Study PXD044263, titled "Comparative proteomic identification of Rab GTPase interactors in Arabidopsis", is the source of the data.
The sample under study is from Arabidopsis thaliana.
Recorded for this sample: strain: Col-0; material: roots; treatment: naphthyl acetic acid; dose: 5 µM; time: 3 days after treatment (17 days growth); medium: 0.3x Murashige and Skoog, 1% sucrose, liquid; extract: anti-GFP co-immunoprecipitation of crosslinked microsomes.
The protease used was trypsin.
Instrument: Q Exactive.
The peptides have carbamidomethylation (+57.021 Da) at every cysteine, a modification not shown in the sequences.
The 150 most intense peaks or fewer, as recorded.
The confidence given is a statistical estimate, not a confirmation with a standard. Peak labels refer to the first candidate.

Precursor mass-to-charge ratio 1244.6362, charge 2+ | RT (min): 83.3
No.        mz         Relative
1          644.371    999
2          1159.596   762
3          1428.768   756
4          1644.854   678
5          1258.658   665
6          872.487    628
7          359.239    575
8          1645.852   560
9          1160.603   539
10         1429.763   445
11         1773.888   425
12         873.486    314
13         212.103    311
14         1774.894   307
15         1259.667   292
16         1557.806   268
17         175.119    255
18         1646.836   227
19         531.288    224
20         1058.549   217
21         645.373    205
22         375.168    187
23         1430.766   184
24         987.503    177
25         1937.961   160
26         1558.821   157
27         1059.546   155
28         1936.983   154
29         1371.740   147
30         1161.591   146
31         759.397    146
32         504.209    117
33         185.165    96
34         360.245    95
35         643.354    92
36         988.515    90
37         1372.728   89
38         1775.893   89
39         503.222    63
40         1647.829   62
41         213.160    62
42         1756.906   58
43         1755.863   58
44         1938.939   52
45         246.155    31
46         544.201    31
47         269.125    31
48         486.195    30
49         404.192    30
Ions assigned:
175.12: y1 +R
246.16: y2 +A
359.24: y3 +I
531.29: y5 +GD
644.37: y6 +L
759.40: y7 +D
872.49: y8 +L
987.50: y9 +D
1058.55: y10 +A
1159.60: y11 +T
1258.66: y12 +V
1371.74: y13 +L
1428.77: y14 +G
1557.81: y15 +E
1644.85: y16 +S
1773.89: y17 +E
213.16: b2 +VL
1755.86: y17-H2O
185.17: a2
212.10: int PN
269.13: int GPN
375.17: int PNY
504.21: int PNYE
360.25: y3 iso1
645.37: y6 iso1
873.49: y8 iso1
1059.55: y10 iso1
1160.60: y11 iso1
1259.67: y12 iso1
1429.76: y14 iso1
1430.77: y14 iso2
1558.82: y15 iso1
1645.85: y16 iso1
1774.89: y17 iso1
1775.89: y17 iso2
Proposed peptide: VLAGPNYESEGLVTADLDLGDIAR
Chance of being right: 99%
PTMs: none
Formula: C108H174N28O39
Precursor error: +3.4 ppm
Intensity explained: 90%
Bonds covered: 17 of 23
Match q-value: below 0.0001
Neutral mass: 2487.258 Da